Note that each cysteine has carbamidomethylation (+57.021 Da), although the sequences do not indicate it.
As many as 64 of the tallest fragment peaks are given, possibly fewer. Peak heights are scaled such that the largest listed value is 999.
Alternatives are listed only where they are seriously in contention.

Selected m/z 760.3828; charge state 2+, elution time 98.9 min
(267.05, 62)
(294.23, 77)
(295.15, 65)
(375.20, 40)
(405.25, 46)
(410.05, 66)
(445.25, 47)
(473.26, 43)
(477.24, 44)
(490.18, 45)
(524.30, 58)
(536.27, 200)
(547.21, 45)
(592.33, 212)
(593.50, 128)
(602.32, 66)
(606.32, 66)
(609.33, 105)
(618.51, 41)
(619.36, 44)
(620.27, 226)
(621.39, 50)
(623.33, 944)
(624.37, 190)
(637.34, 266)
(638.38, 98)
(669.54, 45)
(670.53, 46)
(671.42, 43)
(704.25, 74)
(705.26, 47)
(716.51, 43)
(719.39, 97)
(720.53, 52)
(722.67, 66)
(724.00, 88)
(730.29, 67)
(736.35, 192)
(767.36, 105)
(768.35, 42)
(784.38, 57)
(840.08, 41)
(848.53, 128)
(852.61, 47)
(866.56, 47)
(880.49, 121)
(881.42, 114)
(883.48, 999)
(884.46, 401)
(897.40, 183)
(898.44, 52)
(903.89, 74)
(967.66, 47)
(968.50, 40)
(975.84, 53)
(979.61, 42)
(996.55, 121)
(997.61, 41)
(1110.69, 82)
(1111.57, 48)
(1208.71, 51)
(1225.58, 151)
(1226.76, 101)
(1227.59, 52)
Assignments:
  294.23 y2
  536.27 y4
  623.33 y5
  736.35 y6
  883.48 y7
  996.55 y8
  1110.69 y9
  1225.58 y10
  295.15 b2
  410.05 b3
  524.30 b4
  637.34 b5
  784.38 b6
  897.40 b7
  405.25 y3-17
  606.32 y5-17
  719.39 y6-17
  979.61 y8-17
  619.36 b5-18
  620.27 b5-17
  767.36 b6-17
  880.49 b7-17
  609.33 a5
  621.39 b5-17 isotope
  624.37 y5 isotope
  638.38 b5 isotope
  720.53 y6-17 isotope
  768.35 b6-17 isotope
  884.46 y7 isotope
  898.44 b7 isotope
  997.61 y8 isotope
  1111.57 y9 isotope
  1226.76 y10 isotope
Call: FFDNLFISNQFK
Confidence in the match: 99%
Modified residues: none
Molecular formula: C74H102N16O19
Calculated mass: 1518.7507 Da
Precursor error: +0.2 ppm
Cleavages seen: 8 of 11
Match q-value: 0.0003
Species: Mesomycoplasma hyopneumoniae

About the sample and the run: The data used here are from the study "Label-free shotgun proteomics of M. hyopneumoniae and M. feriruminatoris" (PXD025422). Species in the dataset: Mesomycoplasma hyopneumoniae 232 and Mycoplasma feriruminatoris. The proteins had been digested by trypsin. Acquisition: CID on LTQ Orbitrap Velos. Fragment tolerance: 0.5 m/z.